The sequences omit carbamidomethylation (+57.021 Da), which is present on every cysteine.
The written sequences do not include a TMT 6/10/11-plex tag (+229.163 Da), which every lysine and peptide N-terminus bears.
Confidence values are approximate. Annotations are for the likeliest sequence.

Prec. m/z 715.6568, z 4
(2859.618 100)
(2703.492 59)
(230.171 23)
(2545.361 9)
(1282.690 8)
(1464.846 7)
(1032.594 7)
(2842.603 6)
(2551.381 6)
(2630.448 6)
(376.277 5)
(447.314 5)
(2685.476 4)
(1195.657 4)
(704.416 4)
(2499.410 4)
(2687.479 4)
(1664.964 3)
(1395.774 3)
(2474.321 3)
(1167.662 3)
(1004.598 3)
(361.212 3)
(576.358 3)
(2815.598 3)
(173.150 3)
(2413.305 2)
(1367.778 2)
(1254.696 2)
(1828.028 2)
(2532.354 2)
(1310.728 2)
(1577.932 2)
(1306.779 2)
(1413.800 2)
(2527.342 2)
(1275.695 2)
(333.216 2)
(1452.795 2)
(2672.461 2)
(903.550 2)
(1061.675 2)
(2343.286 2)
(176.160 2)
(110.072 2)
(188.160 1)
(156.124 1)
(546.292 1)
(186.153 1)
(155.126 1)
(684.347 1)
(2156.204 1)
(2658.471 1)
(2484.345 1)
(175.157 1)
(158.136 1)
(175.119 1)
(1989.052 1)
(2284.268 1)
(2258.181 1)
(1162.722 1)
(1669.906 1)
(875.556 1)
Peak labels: y1 at 376.277, y2 at 447.314, y3 at 576.358, y4 at 704.416, y5 at 1061.675, y6 at 1162.722, y8 at 1306.779, y10 at 1464.846, y11 at 1577.932, y12 at 1664.964, y13 at 1828.028, y17 at 2499.410, b1 at 361.212, b3 at 546.292, b4 at 903.550, b5 at 1032.594, b6 at 1195.657, b7 at 1282.690, b8 at 1395.774, b9 at 1452.795, b14 at 2156.204, b15 at 2284.268, b16 at 2413.305, b17 at 2484.345, a1 at 333.216, a4 at 875.556, a5 at 1004.598, a6 at 1167.662, a7 at 1254.696, a8 at 1367.778, precursor at 2859.618, intact tag at 230.171
Candidates, best first:
#1 MGQKEYSIGTGSTKQEAK, 99%
Mods: only the fixed ones
Chemical formula: C113[13C]16H215N27[15N]4O38S
Calculated monoisotopic mass: 2858.5983 Da
Share of listed intensity explained: 61%
Bonds covered: 15 of 17
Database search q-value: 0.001
Protein: Interferon-induced, double-stranded RNA-activated protein kinase (EIF2AK2, P19525)
Protein positions: 137-154
Measured neutral mass: 2858.598 Da

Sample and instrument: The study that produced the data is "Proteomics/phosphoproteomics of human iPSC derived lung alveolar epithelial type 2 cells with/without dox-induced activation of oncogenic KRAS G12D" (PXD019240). Sampled organism(s): Homo sapiens. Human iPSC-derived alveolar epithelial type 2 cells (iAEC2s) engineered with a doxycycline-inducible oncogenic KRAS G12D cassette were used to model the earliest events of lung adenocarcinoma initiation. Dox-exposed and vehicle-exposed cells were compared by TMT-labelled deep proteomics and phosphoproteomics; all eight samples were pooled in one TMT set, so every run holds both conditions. The sample: strain: iPSC line with NKX2-1 GFP and SFTPC tdTomato reporters; material: iPSC-derived alveolar epithelial type 2 cells; genotype: doxycycline-inducible KRAS G12D in AAVS1; extract: whole proteome; tmt mix: doxycycline vs vehicle. Digestion: trypsin. Instrument = Q Exactive HF-X. Note that fragments of known charge are reported as if singly charged.